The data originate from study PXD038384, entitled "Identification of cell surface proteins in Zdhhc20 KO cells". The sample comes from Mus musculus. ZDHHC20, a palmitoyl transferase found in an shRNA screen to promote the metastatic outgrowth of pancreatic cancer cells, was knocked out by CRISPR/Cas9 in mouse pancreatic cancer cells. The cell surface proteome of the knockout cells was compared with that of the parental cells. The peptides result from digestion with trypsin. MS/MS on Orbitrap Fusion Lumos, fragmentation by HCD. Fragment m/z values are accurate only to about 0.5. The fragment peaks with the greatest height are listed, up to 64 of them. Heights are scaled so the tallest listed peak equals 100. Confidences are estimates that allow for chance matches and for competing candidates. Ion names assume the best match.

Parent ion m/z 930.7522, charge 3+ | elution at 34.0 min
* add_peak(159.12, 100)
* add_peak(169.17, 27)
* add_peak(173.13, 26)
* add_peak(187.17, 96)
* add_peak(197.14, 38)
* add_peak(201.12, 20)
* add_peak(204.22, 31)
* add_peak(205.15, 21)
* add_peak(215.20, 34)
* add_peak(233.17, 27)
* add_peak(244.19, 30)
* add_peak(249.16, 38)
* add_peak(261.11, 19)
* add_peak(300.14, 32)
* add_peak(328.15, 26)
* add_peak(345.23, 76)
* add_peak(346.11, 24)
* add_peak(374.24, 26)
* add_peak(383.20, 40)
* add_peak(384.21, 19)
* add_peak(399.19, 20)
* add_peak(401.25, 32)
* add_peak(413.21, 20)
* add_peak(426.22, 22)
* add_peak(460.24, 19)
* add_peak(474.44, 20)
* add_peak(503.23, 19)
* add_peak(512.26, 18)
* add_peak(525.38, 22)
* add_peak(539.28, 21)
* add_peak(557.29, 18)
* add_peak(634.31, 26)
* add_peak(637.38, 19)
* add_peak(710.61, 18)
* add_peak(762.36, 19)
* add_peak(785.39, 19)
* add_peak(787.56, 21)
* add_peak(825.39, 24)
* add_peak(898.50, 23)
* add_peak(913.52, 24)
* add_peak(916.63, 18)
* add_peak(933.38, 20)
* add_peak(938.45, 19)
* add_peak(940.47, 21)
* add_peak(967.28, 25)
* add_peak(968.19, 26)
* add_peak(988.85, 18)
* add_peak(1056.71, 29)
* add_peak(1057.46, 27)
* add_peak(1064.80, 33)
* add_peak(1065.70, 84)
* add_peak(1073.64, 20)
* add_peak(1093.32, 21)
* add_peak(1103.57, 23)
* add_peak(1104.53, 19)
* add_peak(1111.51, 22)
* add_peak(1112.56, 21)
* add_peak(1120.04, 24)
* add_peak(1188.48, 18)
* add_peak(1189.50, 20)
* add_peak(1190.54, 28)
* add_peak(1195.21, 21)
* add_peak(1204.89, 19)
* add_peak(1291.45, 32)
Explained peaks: a(2)+ (159.12); b(2)-H2O+ (169.17); b(2)+ (187.17); y(2)+ (204.22); b(3)+ (300.14); b(4)-H2O+ (383.20); b(4)+ (401.25); y(10)+ (940.47); y(18)++ (967.28); y(20)++ (1065.70); b(10)-H2O+ (1073.64); y(11)+ (1103.57); y(11)+ isotope (1104.53); b(20)++ (1120.04); y(12)+ (1190.54)
Rank 1: SVLTMEPVSFENEHSYLCTATCGSGK
Chance of being right: 90%
Chemical formula: C118H184N30O42S3 | Mass error: +0.0 ppm | Matched intensity: 34% | Cleavages seen: 10 of 25 | Observed mass: 2789.235 Da | Order not fixed by the main ion series: S1-V2, M5-E6, P7-V8, S9-H14, L17-A20, T21-S24, G25-K26